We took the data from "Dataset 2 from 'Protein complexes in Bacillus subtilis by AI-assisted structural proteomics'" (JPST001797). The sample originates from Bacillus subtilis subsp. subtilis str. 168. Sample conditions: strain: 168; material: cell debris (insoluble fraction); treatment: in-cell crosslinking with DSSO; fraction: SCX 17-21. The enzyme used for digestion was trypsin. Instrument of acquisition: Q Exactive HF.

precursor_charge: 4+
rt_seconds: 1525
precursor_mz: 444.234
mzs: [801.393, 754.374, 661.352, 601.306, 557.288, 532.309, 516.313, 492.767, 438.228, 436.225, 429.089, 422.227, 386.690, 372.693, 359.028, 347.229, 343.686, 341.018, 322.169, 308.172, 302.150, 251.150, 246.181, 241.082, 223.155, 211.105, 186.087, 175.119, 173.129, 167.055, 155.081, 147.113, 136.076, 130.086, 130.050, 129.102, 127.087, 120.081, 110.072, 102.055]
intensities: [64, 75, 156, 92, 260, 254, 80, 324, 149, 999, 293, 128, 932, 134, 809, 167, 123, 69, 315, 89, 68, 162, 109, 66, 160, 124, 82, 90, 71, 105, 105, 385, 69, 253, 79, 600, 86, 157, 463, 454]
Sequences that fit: {"HIGTPHEVLEEGQTVK": "99%"}
Modifications: none
Calculated mass: 1772.9057 Da
Cleavages seen: 11 of 15
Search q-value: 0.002
Organism: Bacillus subtilis
Neutral mass: 1772.907 Da
Residues the ladder does not order: H1-I2, T4-H6, G12-Q13
Peaks accounted for:
immonium E	102.055
immonium H	110.072
y1-H2O	129.102
y1-NH3	130.086
y1	147.113
internal-GQ	186.087
a2	223.155
y2	246.181
b2	251.150
b3	308.172
b6++	322.169
y3	347.229
b7++	386.690
b8++	436.225
b9++	492.767
y5	532.309
b10++	557.288
y6	661.352